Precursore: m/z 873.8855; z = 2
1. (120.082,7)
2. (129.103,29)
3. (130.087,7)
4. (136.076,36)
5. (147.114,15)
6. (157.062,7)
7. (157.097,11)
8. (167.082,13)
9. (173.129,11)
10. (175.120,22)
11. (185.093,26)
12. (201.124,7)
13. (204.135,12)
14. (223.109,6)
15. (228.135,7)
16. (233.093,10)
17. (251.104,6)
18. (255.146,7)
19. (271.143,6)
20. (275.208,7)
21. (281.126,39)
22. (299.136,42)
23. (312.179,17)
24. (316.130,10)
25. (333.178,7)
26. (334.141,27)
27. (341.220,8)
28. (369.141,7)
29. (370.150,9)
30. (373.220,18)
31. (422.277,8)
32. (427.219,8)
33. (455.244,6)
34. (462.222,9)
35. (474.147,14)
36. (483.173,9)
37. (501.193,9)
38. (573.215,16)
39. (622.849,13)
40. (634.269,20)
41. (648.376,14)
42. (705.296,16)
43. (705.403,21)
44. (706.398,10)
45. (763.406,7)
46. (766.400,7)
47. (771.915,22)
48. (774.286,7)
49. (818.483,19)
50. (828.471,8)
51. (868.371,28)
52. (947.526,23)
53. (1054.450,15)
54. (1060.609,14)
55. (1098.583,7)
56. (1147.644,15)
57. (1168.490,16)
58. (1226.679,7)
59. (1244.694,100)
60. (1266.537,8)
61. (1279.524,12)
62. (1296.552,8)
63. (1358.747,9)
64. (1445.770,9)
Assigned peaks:
147.114 y1 +K
204.135 y2 +G
333.178 y3 +E
462.222 y4 +E
634.269 y6 +GD
868.371 y8 +YA
1054.450 y9 +W
1168.490 y10 +N
1296.552 y11 +Q
251.104 b2 +YS
129.103 y1-H2O
130.087 y1-NH3
1279.524 y11-NH3
233.093 b2-H2O
334.141 b3-H2O
223.109 a2
136.076 imm. Y
Call: YSTVQNWYAGDEEGK (prob. 99%)
Intensity explained: 28%; Cleavages seen: 10 of 14; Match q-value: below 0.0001; Measured neutral mass: 1745.756 Da

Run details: Protein cleavage by trypsin. The data were collected using HCD fragmentation.